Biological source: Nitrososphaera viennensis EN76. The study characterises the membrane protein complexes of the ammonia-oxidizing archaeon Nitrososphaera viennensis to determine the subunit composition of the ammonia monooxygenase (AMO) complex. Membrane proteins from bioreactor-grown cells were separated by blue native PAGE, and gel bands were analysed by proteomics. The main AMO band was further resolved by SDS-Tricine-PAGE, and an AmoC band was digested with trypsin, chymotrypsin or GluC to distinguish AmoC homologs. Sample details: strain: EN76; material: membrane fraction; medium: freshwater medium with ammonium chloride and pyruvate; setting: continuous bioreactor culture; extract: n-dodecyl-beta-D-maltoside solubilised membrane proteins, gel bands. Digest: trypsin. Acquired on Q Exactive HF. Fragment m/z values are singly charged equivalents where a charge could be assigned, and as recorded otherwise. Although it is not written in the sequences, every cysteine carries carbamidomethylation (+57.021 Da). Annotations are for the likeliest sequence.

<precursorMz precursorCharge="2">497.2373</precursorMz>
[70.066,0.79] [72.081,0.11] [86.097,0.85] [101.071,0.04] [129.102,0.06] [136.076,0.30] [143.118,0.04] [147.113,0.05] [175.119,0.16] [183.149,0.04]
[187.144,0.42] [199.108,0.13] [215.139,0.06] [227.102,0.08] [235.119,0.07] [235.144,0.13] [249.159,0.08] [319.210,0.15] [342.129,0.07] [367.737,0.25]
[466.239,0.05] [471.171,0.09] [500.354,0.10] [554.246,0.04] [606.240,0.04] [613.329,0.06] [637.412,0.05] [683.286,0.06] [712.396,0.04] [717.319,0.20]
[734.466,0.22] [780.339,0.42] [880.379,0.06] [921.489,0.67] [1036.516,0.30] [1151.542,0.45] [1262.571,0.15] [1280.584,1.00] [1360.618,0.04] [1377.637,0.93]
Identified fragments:
| m/z | ion |
|---|---|
| 175.119 | y1 +R |
| 717.319 | y5 |
| 880.379 | y6 +Y |
| 249.159 | a2 |
| 86.097 | imm. L/I |
| 136.076 | imm. Y |
Leading candidate: IYSYYER
Probability correct: 90%
Modified residues: none; Calculated monoisotopic mass: 992.4603 Da; Error: -0.3 ppm; Backbone bonds with an ion: 3 of 6; From protein: Tritrans,polycis-undecaprenyl-diphosphate synthase (geranylgeranyl-diphosphate specific) (uppS, A0A060HKY1); Location: 34-40; Neutral mass: 992.460 Da; Stretches of unproven order: S3-E6